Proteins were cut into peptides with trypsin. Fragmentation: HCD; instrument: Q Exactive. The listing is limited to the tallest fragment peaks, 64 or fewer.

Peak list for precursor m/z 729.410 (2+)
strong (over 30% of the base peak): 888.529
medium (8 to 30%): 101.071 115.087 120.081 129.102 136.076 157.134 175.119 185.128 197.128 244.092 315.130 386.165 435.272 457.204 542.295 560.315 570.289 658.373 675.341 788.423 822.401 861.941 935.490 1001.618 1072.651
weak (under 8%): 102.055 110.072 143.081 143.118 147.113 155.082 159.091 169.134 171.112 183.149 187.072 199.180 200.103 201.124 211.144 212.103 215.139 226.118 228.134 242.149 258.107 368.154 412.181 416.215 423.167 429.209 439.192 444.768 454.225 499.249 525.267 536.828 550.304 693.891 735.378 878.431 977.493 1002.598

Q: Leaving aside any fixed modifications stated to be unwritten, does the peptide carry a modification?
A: None to report.

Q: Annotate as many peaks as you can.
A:
| m/z | ion |
|---|---|
| 102.055 | imm(E) |
| 115.087 | a2 |
| 120.081 | imm(F) |
| 143.081 | b2 |
| 157.134 | AL-CO internal |
| 175.119 | y1 |
| 183.149 | LP-CO internal |
| 185.128 | AL internal |
| 187.072 | GE internal |
| 200.103 | b3 |
| 211.144 | LP internal |
| 244.092 | GGE internal |
| 258.107 | GEA internal |
| 315.130 | AGGE internal |
| 368.154 | b5-H2O |
| 386.165 | b5 |
| 429.209 | a6 |
| 435.272 | y3 |
| 439.192 | b6-H2O |
| 444.768 | y7++ |
| 457.204 | b6 |
| 536.828 | y9++ |
| 542.295 | a7 |
| 550.304 | y4 |
| 570.289 | b7 |
| 658.373 | y12++ |
| 693.891 | y13++ |
| 888.529 | y7 |
| 1001.618 | y8 |
| 1072.651 | y9 |

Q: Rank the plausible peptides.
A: AAGGEALPLKDLFR
Match confidence: 0.99
Also possible: none found

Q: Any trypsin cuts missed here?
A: Number missed: 1, directly after K10.